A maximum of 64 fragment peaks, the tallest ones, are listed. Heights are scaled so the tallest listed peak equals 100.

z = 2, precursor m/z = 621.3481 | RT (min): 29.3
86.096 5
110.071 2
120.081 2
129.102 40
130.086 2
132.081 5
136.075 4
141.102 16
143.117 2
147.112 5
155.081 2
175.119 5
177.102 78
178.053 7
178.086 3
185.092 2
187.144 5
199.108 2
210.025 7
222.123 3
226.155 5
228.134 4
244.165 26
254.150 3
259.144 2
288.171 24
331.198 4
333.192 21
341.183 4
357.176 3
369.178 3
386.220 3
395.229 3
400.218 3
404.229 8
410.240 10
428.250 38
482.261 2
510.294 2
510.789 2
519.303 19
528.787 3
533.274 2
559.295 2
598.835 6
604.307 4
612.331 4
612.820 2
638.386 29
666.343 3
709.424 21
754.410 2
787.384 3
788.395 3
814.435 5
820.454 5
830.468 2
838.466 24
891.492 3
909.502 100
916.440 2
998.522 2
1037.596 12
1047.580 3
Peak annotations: 86.096 -> immonium L/I; 120.081 -> immonium F; 129.102 -> y_1-H2O+; 130.086 -> y_1-NH3+; 147.112 -> y_1+; 177.102 -> a_1+; 185.092 -> int. PS; 226.155 -> y_2-H2O+; 244.165 -> y_2+; 331.198 -> y_3+; 333.192 -> b_2+; 369.178 -> int. AEAP; 386.220 -> b_3-H2O+; 395.229 -> int. PLPS; 400.218 -> int. KAEA; 404.229 -> b_3+; 410.240 -> y_4-H2O+; 428.250 -> y_4+; 510.294 -> y_10-H2O++; 510.789 -> y_10-NH3++; 519.303 -> y_10++; 533.274 -> b_4+; 604.307 -> b_5+; 638.386 -> y_6+; 709.424 -> y_7+; 820.454 -> y_8-H2O+; 838.466 -> y_8+; 891.492 -> y_9-H2O+; 909.502 -> y_9+; 998.522 -> b_9+; 1037.596 -> y_10+
Best hit: (+57.02)-FKAEAPLPSPK - good, 85%
Monoisotopic mass: 1240.6816 Da | Species: Mus musculus | Residues the ladder does not order: P6-L7

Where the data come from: The sample was taken from Mus musculus. Sample details: material: keratinocytes; genotype: Cre-inducible TurboID-MAP3K1 transgenic. Proteins were subjected to digestion with trypsin. Fragment spectra were generated by HCD and measured on Orbitrap Eclipse.